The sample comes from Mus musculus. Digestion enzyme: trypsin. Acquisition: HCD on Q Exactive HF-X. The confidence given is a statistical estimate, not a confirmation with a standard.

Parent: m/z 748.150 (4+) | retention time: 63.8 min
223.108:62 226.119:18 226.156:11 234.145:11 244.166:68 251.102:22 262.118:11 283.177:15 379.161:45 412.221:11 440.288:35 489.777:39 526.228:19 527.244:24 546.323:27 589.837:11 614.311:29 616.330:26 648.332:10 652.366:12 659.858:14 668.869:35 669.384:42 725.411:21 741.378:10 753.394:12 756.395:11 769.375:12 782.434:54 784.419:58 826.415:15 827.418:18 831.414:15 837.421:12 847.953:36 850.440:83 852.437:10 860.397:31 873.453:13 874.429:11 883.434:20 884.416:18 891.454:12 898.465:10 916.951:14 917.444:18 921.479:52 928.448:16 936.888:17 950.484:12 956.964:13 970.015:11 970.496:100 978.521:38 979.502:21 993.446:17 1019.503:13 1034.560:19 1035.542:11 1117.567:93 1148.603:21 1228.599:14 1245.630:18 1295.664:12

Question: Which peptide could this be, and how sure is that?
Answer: LKNRHSLEISSALNMFNIAPHGPDISK, probability 99%

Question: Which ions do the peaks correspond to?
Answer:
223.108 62 unassigned
226.119 18 unassigned
226.156 11 unassigned
234.145 11 y2
244.166 68 unassigned
251.102 22 unassigned
262.118 11 unassigned
283.177 15 unassigned
379.161 45 unassigned
412.221 11 unassigned
440.288 35 unassigned
489.777 39 b8^2
526.228 19 unassigned
527.244 24 unassigned
546.323 27 b9^2
589.837 11 b10^2
614.311 29 unassigned
616.330 26 y6
648.332 10 y12^2
652.366 12 unassigned
659.858 14 b12-18^2
668.869 35 b12^2
669.384 42 unassigned
725.411 21 b13^2
741.378 10 unassigned
753.394 12 y7
756.395 11 unassigned
769.375 12 unassigned
782.434 54 b14^2
784.419 58 unassigned
826.415 15 unassigned
827.418 18 y15^2
831.414 15 unassigned
837.421 12 unassigned
847.953 36 b15^2
850.440 83 y8
852.437 10 unassigned
860.397 31 unassigned
873.453 13 unassigned
874.429 11 unassigned
883.434 20 unassigned
884.416 18 unassigned
891.454 12 unassigned
898.465 10 unassigned
916.951 14 unassigned
917.444 18 unassigned
921.479 52 y9
928.448 16 unassigned
936.888 17 unassigned
950.484 12 unassigned
956.964 13 unassigned
970.015 11 unassigned
970.496 100 unassigned
978.521 38 unassigned
979.502 21 unassigned
993.446 17 unassigned
1019.503 13 unassigned
1034.560 19 y10
1035.542 11 unassigned
1117.567 93 unassigned
1148.603 21 y11
1228.599 14 unassigned
1245.630 18 unassigned
1295.664 12 y12

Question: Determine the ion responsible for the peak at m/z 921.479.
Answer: Identity of m/z 921.479: y9 - the last 9 residues (APHGPDISK), charge 1+.

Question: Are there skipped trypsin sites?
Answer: Count: 2. Location: after K2 and R4.

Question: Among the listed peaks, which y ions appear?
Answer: y2, y6, y7, y8, y9, y10, y11, y12 and y15.